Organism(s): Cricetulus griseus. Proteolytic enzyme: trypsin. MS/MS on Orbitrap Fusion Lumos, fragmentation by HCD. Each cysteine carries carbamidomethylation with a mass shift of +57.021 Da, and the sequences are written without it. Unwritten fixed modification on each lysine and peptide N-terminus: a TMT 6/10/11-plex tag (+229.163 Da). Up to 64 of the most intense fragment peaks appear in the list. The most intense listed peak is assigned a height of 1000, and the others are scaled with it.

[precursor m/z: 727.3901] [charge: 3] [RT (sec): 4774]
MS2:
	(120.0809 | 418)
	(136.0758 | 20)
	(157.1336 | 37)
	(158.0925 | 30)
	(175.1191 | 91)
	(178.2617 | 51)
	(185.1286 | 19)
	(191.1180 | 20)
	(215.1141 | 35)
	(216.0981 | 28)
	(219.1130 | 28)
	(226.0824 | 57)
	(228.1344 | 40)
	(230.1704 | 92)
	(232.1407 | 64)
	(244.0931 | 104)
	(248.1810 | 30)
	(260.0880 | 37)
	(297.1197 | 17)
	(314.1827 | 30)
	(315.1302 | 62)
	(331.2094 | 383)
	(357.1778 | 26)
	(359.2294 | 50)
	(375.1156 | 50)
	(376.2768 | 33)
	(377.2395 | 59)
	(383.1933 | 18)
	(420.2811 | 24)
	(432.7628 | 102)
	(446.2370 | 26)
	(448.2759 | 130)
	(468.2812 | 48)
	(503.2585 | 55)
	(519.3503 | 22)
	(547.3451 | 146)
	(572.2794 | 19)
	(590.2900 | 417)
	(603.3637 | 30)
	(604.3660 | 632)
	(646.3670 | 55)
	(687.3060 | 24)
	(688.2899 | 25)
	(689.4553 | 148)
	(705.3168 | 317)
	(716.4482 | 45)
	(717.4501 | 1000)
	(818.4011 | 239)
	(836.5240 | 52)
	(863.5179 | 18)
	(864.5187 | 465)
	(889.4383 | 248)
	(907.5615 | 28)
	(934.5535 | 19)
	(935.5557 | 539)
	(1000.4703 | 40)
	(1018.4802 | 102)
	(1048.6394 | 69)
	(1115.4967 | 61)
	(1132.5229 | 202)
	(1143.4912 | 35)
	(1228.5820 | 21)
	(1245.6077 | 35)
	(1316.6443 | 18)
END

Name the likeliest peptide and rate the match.
FAVGIFAINEAIDSGDVGR [confident, 99%]

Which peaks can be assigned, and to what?
120.08 is imm. F | 157.13 is int. AI-CO | 158.09 is y1-NH3+ | 175.12 is y1+ | 185.13 is int. AI | 191.12 is int. FA-CO | 215.11 is y2-NH3+ | 216.10 is int. NE-CO | 219.11 is int. FA | 226.08 is int. NE-H2O | 228.13 is int. IN | 230.17 is intact tag | 232.14 is y2+ | 244.09 is int. NE | 260.09 is int. DSG | 297.12 is int. NEA-H2O | 314.18 is y3-NH3+ | 315.13 is int. NEA | 331.21 is y3+ | 357.18 is int. INE | 375.12 is int. DSGD | 377.24 is b1+ | 420.28 is a2+ | 446.24 is y4+ | 448.28 is b2+ | 503.26 is y5+ | 519.35 is a3+ | 547.35 is b3+ | 572.28 is y6-H2O+ | 590.29 is y6+ | 604.37 is b4+ | 687.31 is y7-H2O+ | 688.29 is y7-NH3+ | 689.46 is a5+ | 705.32 is y7+ | 717.45 is b5+ | 818.40 is y8+ | 836.52 is a6+ | 864.52 is b6+ | 889.44 is y9+ | 907.56 is a7+ | 935.56 is b7+ | 1000.47 is y10-H2O+ | 1018.48 is y10+ | 1048.64 is b8+ | 1115.50 is y11-NH3+ | 1132.52 is y11+ | 1228.58 is y12-NH3+ | 1245.61 is y12+ | 1316.64 is y13+

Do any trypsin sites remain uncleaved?
The peptide contains none.

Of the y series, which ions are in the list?
y1, y2, y3, y4, y5, y6, y7, y8, y9, y10, y11, y12 and y13.

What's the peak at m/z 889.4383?
Identity of m/z 889.4383: y9+ - the last 9 residues (AIDSGDVGR), charge 1+.

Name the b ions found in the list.
b1, b2, b3, b4, b5, b6, b7 and b8.